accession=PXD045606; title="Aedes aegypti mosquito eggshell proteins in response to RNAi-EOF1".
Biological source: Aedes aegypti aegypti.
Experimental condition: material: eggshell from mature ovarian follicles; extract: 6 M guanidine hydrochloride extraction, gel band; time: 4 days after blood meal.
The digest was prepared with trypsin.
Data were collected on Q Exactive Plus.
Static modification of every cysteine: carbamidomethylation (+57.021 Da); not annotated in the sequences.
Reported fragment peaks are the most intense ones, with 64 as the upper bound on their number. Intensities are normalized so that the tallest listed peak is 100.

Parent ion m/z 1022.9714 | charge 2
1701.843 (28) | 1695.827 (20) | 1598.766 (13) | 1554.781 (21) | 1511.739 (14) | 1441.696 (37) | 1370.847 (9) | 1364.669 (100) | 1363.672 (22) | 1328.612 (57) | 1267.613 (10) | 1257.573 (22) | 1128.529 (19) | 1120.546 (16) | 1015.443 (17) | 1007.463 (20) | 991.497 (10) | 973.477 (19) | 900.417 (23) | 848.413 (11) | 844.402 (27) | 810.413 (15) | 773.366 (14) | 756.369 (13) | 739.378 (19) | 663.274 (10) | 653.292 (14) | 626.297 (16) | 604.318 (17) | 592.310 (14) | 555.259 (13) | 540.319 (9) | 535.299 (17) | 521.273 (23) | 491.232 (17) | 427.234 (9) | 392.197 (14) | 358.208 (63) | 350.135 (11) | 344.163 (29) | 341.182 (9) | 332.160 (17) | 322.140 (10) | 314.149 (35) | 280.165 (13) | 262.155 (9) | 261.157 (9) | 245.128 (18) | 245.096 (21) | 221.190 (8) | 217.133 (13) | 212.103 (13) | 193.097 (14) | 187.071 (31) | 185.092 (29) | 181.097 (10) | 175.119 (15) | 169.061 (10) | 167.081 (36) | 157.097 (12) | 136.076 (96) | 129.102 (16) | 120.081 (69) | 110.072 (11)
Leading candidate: EGYPSFPFFYAFAYPNK
Est. probability: 90%
PTMs: none
Monoisotopic mass: 2043.9407 Da
Cleavages seen: 14 of 16
Fragment assignments:
y11	1364.669
immonium Y	136.076
immonium F	120.081
y3	358.208
PS-H2O internal	167.081
PSF-H2O internal	314.149
b2	187.071
PS internal	185.092
y4	521.273
y14	1695.827
y6	739.378
y8	973.477
FP internal	245.128
PSF internal	332.160
PFFYA internal	626.297
y1-H2O	129.102
y9	1120.546
y7	810.413
y5	592.310
FPF internal	392.197
PFFYAF internal	773.366
y12	1511.739
FP-CO internal	217.133
y12++	756.369
PN internal	212.103
PFFY internal	555.259
y13	1598.766
PS-CO internal	157.097
b3	350.135
y14++	848.413
y10	1267.613
b6-H2O	663.274
b2-H2O	169.061
a3	322.140
y2	261.157
y3-NH3	341.182